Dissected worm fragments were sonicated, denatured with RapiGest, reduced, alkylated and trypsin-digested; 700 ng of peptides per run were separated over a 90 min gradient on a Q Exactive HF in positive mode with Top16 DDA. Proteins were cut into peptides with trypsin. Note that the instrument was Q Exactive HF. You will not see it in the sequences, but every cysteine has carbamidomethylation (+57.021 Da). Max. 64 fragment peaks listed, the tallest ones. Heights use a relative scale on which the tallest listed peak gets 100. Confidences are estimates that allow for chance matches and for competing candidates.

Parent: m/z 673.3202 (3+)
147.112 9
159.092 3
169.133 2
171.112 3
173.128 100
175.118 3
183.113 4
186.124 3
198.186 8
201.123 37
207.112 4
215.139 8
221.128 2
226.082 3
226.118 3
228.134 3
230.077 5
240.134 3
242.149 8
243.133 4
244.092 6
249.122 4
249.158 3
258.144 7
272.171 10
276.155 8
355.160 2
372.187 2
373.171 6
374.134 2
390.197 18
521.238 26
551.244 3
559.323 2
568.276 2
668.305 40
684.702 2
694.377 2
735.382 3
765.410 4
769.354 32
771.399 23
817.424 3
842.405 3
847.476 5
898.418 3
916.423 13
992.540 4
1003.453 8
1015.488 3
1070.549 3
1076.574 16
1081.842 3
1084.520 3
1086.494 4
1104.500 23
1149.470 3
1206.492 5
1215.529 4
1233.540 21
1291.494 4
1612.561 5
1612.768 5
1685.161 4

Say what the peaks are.
y1 (147.112), a2 (173.128), b2-H2O (183.113), b2 (201.123), int(FT-CO) (221.128), int(NE-H2O) (226.082), int(LN) (228.134), int(ND) (230.077), int(NE) (244.092), int(FT) (249.122), y2-H2O (258.144), y2 (276.155), y3-H2O (372.187), y3-NH3 (373.171), y3 (390.197), y4 (521.238), y5 (668.305), y6 (769.354), y7-H2O (898.418), y7 (916.423), y8 (1003.453), b10-H2O (1084.520), y9-H2O (1086.494), y9 (1104.500), y10-H2O (1215.529), y10 (1233.540)

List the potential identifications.
SLLNDNKETSFTFMNEK
Chance of being right: 99%
Also possible: none found

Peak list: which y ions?
y1, y2, y3, y4, y5, y6, y7, y8, y9 and y10.

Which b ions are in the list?
b2.

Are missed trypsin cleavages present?
1 missed: after K7.

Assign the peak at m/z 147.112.
Ion y1 is the peak at m/z 147.112: the last residue (K), charge 1+.